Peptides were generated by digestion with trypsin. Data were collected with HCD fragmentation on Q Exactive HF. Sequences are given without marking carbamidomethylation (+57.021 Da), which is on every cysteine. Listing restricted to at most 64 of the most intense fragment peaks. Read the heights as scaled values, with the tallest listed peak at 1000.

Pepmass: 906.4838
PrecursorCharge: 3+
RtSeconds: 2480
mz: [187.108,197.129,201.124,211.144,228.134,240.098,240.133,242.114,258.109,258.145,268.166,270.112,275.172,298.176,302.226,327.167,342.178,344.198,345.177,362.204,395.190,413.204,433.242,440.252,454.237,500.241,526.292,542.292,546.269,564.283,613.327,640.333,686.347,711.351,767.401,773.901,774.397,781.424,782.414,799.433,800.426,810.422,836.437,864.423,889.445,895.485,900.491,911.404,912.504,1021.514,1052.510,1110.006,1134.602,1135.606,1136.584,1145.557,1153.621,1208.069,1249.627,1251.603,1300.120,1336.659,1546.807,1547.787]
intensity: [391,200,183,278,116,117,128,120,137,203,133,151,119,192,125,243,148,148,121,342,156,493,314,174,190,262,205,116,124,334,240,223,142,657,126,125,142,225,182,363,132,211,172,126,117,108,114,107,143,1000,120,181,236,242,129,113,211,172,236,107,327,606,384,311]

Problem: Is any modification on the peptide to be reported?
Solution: None.

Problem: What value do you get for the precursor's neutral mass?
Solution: Evaluating 3 × (m/z − 1.00728) gives 2716.430 Da.

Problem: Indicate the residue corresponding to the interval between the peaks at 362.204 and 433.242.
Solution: For a gap of 71.038, the match is alanine (A), with residue mass 71.037.

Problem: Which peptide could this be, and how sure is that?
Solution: SVASLGGNIITASPISDLNPVFMASGAK 0.90

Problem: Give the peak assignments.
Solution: 275.172 = y3, 362.204 = y4, 433.242 = y5, 564.283 = y6, 711.351 = y7, 810.422 = y8, 454.237 = y9^2+, 1021.514 = y10, 1134.602 = y11, 1249.627 = y12, 1336.659 = y13, 1546.807 = y15, 773.901 = y15^2+, 187.108 = b2, 258.145 = b3, 345.177 = b4, 686.347 = b8, 799.433 = b9, 201.124 = y2-NH3, 344.198 = y4-H2O, 546.269 = y6-H2O, 240.133 = b3-H2O, 327.167 = b4-H2O, 440.252 = b5-H2O, 781.424 = b9-H2O, 895.485 = b10-NH3, 1153.621 = b13-H2O, 197.129 = internal PV, 211.144 = internal PI, 228.134 = internal NI, 298.176 = internal SPI, 342.178 = internal LGGN, 413.204 = internal PISD, 526.292 = internal PISDL, 640.333 = internal PISDLN, 774.397 = y15^2+ isotope, 1135.606 = y11 isotope

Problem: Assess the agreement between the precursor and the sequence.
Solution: m/z calculated: 906.4775. Resulting error: +7.0 ppm.

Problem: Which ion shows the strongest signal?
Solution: The identity of the m/z 1021.514 peak is y10: the last 10 residues (NPVFMASGAK), charge 1+.

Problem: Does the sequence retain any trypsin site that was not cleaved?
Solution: Missed cleavages: none.